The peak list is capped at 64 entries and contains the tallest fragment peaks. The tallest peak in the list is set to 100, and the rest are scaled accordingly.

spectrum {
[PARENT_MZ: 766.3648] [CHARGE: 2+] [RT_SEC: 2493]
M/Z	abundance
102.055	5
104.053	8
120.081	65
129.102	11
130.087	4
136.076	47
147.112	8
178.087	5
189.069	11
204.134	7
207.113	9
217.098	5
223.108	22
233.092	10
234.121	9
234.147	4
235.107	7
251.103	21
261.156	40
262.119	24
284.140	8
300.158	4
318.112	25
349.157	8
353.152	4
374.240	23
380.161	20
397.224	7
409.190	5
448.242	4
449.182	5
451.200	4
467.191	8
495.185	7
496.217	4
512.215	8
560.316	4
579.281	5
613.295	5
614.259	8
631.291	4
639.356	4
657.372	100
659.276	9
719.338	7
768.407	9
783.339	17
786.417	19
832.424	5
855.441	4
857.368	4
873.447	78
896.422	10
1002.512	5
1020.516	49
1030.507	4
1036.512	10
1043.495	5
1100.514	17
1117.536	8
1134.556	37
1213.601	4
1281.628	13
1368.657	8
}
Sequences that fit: {"YSFNFSEPWLGGK": "99%"}
Molecular formula: C74H98N16O20; Precursor error: +0.5 ppm; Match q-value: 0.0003; Protein: Outer membrane protein assembly complex, YaeT protein (Celly_1946, F0RD67); Protein positions: 519-531; Species: Cellulophaga lytica; Precursor neutral mass: 1530.715 Da
Matched peaks: y1 147.112, y2 204.134, y3 261.156, y4 374.240, y5 560.316, y6 657.372, y7 786.417, y8 873.447, y9 1020.516, y10 1134.556, y11 1281.628, y12 1368.657, b2 251.103, b4 512.215, b5 659.276, y1-18 129.102, y1-17 130.087, y7-18 768.407, y8-18 855.441, y9-18 1002.512, y10-17 1117.536, b2-18 233.092, b3-18 380.161, b4-17 495.185, a2 223.108, a5 631.291, int. SF-28 207.113, int. SF-18 217.098, int. SF 235.107, int. FN 262.119, int. PW 284.140, int. PWL 397.224, int. FNF 409.190, int. SFNF 496.217, immonium E 102.055, immonium F 120.081, immonium Y 136.076

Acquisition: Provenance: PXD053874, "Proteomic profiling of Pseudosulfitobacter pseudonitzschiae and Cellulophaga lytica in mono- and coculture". Species listed for the study: Cellulophaga lytica and Pseudosulfitobacter pseudonitzschiae. Sample details: material: cells from agar colonies; medium: RMAR agar (1.2% agar). Digestion of the proteins employed trypsin. Data were collected with HCD fragmentation on Orbitrap Exploris 480.